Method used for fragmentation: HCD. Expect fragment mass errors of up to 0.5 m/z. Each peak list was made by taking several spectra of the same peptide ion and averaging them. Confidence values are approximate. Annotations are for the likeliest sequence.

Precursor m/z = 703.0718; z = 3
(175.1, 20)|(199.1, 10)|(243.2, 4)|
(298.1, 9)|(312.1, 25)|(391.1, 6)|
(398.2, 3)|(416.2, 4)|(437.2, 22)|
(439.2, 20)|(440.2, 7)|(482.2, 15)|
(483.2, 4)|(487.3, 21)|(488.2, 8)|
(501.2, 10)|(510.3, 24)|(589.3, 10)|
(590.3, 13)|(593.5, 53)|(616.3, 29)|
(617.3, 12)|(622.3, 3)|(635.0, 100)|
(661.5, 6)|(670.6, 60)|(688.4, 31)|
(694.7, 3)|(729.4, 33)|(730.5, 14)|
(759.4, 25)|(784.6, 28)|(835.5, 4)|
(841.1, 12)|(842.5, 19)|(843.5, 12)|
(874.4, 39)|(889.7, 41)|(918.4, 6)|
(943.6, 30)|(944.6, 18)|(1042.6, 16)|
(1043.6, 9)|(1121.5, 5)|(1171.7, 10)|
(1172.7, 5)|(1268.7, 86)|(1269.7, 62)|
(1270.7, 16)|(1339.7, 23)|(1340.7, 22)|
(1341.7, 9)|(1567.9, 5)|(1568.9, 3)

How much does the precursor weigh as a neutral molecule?
Multiplying (m/z − 1.00728) by 3 gives a neutral mass of 2106.194 Da.

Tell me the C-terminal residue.
R, that is, arginine.

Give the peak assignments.
175.1 y1 +R
416.2 y3 +LK
487.3 y4 +A
616.3 y5 +E
729.4 y6 +L
842.5 y7 +L
943.6 y8 +T
1042.6 y9 +V
1171.7 y10 +E
391.1 y10+++
1268.7 y11 +P
635.0 y11++
1339.7 y12 +A
670.6 y12++
1567.9 y14 +DI
784.6 y14++
841.1 y15++ +L
889.7 y16++ +P
593.5 y16+++
398.2 y3-H2O
661.5 y12-H2O++
312.1 b3-H2O
918.4 b9-H2O
488.2 y4 iso1
617.3 y5 iso1
730.5 y6 iso1
843.5 y7 iso1
944.6 y8 iso1
1043.6 y9 iso1
1172.7 y10 iso1
1269.7 y11 iso1
1340.7 y12 iso1
1568.9 y14 iso1

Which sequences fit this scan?
VTEPLDIAPEVTLLEALKR, 99%

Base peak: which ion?
The peak at m/z 635.0 is the ion y11++, which here means the last 11 residues (PEVTLLEALKR), charge 2+.

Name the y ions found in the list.
y1, y3, y4, y5, y6, y7, y8, y9, y10, y11, y12, y14, y15 and y16.

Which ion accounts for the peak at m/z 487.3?
m/z 487.3: y4, the last 4 residues (ALKR), charge 1+.